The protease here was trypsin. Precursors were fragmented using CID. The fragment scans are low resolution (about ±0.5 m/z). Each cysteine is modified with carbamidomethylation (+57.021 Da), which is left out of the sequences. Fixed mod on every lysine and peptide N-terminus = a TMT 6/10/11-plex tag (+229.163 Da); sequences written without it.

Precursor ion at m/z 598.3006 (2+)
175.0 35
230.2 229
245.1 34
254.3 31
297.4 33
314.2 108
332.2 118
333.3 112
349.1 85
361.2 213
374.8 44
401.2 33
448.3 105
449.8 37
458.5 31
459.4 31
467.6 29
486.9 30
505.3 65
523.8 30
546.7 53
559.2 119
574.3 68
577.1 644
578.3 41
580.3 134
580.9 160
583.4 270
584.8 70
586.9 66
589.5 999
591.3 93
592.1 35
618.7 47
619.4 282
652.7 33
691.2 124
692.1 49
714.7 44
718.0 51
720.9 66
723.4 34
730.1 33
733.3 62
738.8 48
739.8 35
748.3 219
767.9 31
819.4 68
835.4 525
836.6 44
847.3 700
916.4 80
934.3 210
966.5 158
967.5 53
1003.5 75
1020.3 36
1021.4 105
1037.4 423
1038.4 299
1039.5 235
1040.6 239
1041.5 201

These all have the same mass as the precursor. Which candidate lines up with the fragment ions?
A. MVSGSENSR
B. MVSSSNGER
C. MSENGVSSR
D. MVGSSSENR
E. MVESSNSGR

MSENGVSSR, choice C. The b and y ions that match come to 8 for A, 5 for B, 14 for C, 7 for D and 5 for E.

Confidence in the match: 0.99
Peak assignments: 175.0 y_1; 245.1 y_2-NH3; 332.2 y_3-NH3; 349.1 y_3; 361.2 b_1; 448.3 b_2 or y_4; 505.3 y_5; 559.2 b_3-H2O; 577.1 b_3; 578.3 b_3 isotope; 589.5 prec-H2O²⁺; 619.4 y_6; 691.2 b_4; 692.1 b_4 isotope; 748.3 y_7 or b_5; 819.4 a_6; 835.4 y_8; 847.3 b_6; 916.4 b_7-H2O; 934.3 b_7; 1003.5 b_8-H2O; 1021.4 b_8